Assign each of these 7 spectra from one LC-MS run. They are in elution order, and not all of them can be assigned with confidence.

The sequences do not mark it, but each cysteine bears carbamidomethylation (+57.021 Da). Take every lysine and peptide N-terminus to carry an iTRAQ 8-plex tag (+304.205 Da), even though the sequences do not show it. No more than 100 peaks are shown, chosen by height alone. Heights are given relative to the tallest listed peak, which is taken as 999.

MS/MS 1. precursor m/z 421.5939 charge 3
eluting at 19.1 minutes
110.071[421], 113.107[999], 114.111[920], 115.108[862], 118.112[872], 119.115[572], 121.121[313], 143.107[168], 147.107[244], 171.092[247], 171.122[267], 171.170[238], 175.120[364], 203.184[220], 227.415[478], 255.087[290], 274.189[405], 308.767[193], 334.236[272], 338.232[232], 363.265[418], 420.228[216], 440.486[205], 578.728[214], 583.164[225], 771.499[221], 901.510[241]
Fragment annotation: no ion series assigned
Leading candidate: unknown

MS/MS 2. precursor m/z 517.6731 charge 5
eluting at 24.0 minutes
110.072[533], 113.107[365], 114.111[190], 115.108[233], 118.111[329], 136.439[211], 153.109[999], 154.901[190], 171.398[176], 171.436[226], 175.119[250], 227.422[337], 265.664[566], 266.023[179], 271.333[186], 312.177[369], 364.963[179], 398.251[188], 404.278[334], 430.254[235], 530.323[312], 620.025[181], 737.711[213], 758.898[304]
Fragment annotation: no ion series assigned
Leading candidate: not identified

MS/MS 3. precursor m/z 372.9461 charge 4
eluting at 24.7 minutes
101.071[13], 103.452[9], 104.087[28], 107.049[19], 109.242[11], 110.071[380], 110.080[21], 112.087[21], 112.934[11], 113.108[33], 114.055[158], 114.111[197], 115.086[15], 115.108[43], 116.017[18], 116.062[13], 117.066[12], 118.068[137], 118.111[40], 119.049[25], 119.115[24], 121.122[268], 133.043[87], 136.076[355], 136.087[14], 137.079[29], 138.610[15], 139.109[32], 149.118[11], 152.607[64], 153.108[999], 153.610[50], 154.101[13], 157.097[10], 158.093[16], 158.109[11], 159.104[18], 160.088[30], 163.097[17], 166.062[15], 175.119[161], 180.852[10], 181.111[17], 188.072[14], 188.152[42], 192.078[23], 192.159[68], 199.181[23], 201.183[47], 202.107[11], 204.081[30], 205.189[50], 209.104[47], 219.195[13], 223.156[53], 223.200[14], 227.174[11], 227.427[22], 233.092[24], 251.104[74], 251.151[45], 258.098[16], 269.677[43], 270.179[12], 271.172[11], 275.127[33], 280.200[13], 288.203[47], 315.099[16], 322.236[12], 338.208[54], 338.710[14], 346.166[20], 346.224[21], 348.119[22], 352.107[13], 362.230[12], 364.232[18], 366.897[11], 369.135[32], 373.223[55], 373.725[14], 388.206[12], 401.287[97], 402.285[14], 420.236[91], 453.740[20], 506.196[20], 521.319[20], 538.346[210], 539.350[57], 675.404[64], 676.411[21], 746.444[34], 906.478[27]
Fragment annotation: {"175.119": "y1 +R", "288.203": "y2 +L", "401.287": "y3 +L", "538.346": "y4 +H", "269.677": "y4^2+", "675.404": "y5 +H", "338.208": "y5^2+", "158.093": "y1-17", "521.319": "y4-17", "364.232": "internal HLL", "388.206": "internal HHL", "110.071": "immonium H", "112.087": "immonium R-17", "133.043": "immonium C(cam)", "136.076": "immonium Y", "113.108": "tag reporter", "114.111": "tag reporter", "115.108": "tag reporter", "118.111": "tag reporter", "119.115": "tag reporter", "121.122": "tag reporter", "137.079": "immonium Y isotope", "270.179": "y4^2+ isotope", "338.710": "y5^2+ isotope", "539.350": "y4 isotope", "676.411": "y5 isotope"}
Leading candidate: CGEYHHLLR
Probability correct: 90%
Competing matches: none close

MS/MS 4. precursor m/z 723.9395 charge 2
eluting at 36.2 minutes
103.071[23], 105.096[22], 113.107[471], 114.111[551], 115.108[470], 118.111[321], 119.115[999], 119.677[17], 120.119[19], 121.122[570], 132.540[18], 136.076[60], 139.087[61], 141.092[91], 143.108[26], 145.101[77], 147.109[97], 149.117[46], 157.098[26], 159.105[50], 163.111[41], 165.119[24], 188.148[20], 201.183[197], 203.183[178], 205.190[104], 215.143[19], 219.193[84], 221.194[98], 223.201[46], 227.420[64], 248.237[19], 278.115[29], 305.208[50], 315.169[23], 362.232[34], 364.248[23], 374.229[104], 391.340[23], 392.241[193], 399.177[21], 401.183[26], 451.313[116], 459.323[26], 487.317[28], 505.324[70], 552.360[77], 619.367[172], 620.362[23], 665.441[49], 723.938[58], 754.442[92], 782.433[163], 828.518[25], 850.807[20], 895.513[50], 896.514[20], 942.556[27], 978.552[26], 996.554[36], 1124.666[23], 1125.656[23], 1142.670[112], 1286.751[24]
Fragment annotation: {"451.313": "y1 +K", "552.360": "y2 +T", "665.441": "y3 +L", "828.518": "y4 +Y", "942.556": "y5 +N", "392.241": "b1 +S", "505.324": "b2 +I", "619.367": "b3 +N", "782.433": "b4 +Y", "895.513": "b5 +L", "996.554": "b6 +T", "487.317": "b2-18", "978.552": "b6-18", "364.248": "a1", "723.938": "parent^2+", "136.076": "immonium Y", "305.208": "whole tag", "113.107": "tag reporter", "114.111": "tag reporter", "115.108": "tag reporter", "118.111": "tag reporter", "119.115": "tag reporter", "120.119": "tag reporter", "121.122": "tag reporter", "896.514": "b5 isotope"}
Leading candidate: SINYLTK
Probability correct: 90%
Competing matches: none close

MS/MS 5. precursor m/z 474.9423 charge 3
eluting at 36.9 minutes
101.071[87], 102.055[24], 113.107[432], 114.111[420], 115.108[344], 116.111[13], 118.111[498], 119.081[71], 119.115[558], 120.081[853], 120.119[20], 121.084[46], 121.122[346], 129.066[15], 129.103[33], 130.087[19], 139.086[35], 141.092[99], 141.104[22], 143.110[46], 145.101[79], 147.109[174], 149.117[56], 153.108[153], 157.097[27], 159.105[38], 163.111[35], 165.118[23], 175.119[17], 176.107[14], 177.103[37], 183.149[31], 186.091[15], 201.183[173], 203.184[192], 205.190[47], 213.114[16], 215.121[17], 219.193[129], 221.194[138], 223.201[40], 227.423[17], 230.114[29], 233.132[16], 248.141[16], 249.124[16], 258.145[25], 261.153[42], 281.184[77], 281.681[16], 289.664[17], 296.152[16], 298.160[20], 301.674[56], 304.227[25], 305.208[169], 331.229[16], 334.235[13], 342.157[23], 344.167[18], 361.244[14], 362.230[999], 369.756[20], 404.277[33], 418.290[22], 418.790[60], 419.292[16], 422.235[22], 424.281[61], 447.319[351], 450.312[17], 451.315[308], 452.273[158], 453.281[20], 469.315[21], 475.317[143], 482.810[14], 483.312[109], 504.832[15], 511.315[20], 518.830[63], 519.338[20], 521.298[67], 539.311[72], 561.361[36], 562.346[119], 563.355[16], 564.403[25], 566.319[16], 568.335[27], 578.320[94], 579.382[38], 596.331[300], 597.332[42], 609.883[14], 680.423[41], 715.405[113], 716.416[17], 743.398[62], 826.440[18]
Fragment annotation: {"451.315": "y1 +K", "680.423": "y3 +TQ", "452.273": "b1 +F", "539.311": "b2 +S", "596.331": "b3 +G", "743.398": "b4 +F", "561.361": "y2-18", "562.346": "y2-17", "281.681": "y2-17^2+", "521.298": "b2-18", "578.320": "b3-18", "826.440": "b5-18", "424.281": "a1", "511.315": "a2", "568.335": "a3", "715.405": "a4", "101.071": "immonium Q", "305.208": "whole tag", "113.107": "tag reporter", "114.111": "tag reporter", "115.108": "tag reporter", "116.111": "tag reporter", "118.111": "tag reporter", "119.115": "tag reporter", "120.119": "tag reporter", "121.122": "tag reporter", "563.355": "y2-17 isotope", "597.332": "b3 isotope"}
Leading candidate: FSGFTQK
Probability correct: 85%
Competing matches: another sequence or form [15%]

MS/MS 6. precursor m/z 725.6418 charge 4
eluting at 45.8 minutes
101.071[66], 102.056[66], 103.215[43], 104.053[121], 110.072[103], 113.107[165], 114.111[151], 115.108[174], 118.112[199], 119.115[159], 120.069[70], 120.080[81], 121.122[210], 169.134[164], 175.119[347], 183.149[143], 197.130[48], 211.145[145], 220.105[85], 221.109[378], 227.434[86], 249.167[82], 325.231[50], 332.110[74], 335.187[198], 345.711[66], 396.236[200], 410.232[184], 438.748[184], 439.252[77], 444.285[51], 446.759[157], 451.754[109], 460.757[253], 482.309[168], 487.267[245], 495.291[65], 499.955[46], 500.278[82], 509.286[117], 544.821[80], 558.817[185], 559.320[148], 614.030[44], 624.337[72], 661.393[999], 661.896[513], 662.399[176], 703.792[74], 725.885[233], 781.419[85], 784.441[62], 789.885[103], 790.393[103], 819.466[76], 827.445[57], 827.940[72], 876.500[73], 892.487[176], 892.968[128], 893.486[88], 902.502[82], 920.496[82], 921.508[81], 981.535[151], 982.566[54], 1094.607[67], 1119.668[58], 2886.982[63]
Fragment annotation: {"175.119": "y1 +R", "482.309": "y4 +PPL", "661.393": "y11^2+", "345.711": "b3^2+ +RTQ", "819.466": "b4 +E", "410.232": "b4^2+", "920.496": "b5 +T", "460.757": "b5^2+", "509.286": "b6^2+ +P", "558.817": "b7^2+ +V", "624.337": "b8^2+ +M", "789.885": "b11^2+ +SED", "781.419": "y6-17", "981.535": "y8-17", "1094.607": "y9-17", "902.502": "b5-18", "451.754": "b5-18^2+", "500.278": "b6-18^2+", "169.134": "internal PV-28", "183.149": "internal PL-28", "197.130": "internal PV", "211.145": "internal PL", "332.110": "internal SED", "439.252": "internal DPLI", "101.071": "immonium Q", "102.056": "immonium E", "104.053": "immonium M", "113.107": "tag reporter", "114.111": "tag reporter", "115.108": "tag reporter", "118.112": "tag reporter", "119.115": "tag reporter", "121.122": "tag reporter", "559.320": "b7^2+ isotope", "661.896": "y11^2+ isotope", "662.399": "y11^2+ 2nd isotope", "790.393": "b11^2+ isotope", "921.508": "b5 isotope"}
Leading candidate: RTQETPVMSEDPLISLCRPPLR
Probability correct: 90%
Competing matches: none close

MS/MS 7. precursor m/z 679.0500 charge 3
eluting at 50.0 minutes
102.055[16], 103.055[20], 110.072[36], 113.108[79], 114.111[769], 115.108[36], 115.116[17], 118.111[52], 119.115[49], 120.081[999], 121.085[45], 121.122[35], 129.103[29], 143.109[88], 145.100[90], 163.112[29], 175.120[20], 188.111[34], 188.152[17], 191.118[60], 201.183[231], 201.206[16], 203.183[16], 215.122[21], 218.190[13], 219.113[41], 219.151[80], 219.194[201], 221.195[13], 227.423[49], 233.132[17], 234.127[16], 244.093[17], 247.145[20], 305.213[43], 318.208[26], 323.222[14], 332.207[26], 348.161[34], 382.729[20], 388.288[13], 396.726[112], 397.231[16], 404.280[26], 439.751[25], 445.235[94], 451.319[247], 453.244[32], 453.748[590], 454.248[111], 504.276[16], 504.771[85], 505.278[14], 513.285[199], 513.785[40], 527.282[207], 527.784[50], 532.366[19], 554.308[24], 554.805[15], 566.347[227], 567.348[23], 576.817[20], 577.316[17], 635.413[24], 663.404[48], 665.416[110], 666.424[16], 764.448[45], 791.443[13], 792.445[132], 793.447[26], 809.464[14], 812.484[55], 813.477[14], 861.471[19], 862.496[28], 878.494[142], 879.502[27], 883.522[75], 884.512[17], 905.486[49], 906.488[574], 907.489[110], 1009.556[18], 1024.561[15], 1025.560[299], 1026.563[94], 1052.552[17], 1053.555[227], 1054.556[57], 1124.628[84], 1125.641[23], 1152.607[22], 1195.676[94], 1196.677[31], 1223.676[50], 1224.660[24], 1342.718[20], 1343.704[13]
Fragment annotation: no ion series assigned
Leading candidate: no peptide assigned

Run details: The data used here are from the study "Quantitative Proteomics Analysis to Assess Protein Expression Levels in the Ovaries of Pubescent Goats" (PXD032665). In terms of species, the sample is from Capra hircus. Sample conditions: strain: Anhui white goat; material: ovary; itraq mix: prepubertal and pubertal ovaries. The protease here was trypsin. The instrument used was Q Exactive HF.